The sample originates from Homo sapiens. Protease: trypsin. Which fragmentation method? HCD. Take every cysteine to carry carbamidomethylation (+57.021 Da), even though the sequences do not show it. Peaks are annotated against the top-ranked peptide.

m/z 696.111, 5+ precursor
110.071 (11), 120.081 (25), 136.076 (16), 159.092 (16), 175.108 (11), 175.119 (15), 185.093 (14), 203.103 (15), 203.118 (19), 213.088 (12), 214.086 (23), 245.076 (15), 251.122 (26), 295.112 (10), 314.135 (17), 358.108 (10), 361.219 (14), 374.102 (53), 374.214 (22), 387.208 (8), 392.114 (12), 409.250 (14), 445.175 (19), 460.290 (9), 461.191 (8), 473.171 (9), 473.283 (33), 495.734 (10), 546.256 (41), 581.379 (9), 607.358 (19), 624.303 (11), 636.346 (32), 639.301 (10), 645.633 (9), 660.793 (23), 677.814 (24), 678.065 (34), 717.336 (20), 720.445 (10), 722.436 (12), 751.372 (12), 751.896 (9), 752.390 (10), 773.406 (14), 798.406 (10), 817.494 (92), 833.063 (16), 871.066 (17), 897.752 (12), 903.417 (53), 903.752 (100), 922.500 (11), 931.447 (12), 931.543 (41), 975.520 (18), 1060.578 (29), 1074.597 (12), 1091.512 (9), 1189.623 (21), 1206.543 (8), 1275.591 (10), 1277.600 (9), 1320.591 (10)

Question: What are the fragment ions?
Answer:
175.12: y1+ +R
374.21: y4+ +GAA
473.28: y5+ +V
636.35: y6+ +Y
773.41: y7+ +H
387.21: y7++
495.73: y9++ +GC
1091.51: y10+ +T
546.26: y10++
1206.54: y11+ +D
1320.59: y12+ +N
660.79: y12++
717.34: y13++ +L
751.37: y19+++
871.07: y22+++ +DED
903.42: y23+++ +P
245.08: b2+ +ED
392.11: b3+ +M[+15.9949]
374.10: b3-H2O+
473.17: b4-H2O+
110.07: immonium H
120.08: immonium F
136.08: immonium Y
903.75: y23+++ 13C

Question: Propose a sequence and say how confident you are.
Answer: EDM[+15.9949]VFMPDEDERKEYILNDTGCHYVGAAR
Match confidence: 0.98

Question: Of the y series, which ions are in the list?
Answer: y1, y4, y5, y6, y7, y9, y10, y11, y12, y13, y19, y22 and y23.